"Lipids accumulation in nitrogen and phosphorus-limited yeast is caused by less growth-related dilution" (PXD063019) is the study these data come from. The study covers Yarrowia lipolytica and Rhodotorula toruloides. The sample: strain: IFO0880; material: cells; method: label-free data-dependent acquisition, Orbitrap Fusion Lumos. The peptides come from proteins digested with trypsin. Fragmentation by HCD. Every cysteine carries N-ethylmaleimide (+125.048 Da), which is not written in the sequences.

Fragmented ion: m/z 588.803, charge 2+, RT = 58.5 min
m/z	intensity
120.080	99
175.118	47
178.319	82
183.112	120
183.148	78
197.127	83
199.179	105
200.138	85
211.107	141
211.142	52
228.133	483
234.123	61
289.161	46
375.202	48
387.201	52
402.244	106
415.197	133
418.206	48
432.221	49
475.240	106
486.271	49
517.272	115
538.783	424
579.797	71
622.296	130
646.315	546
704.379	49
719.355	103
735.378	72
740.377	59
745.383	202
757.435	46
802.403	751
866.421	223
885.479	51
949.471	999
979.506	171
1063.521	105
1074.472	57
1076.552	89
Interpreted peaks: 175.12 = y(1), 289.16 = y(2), 402.24 = y(3), 517.27 = y(4), 646.32 = y(5), 745.38 = y(6), 802.40 = y(7), 949.47 = y(8), 475.24 = y(8)++, 1063.52 = y(9), 228.13 = b(2), 375.20 = b(3), 432.22 = b(4), 211.11 = b(2)-NH3, 415.20 = b(4)-NH3, 200.14 = a(2), 579.80 = precursor-H2O++, 418.21 = internal-NFGV, 120.08 = F immonium
Possible sequences:
1. LNFGVEDLNR | 0.99
PTMs: none; Molecular formula: C51H81N15O17; Calculated mass: 1175.5935 Da; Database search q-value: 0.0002; Observed mass: 1175.591 Da; Residues whose order the peaks leave open: none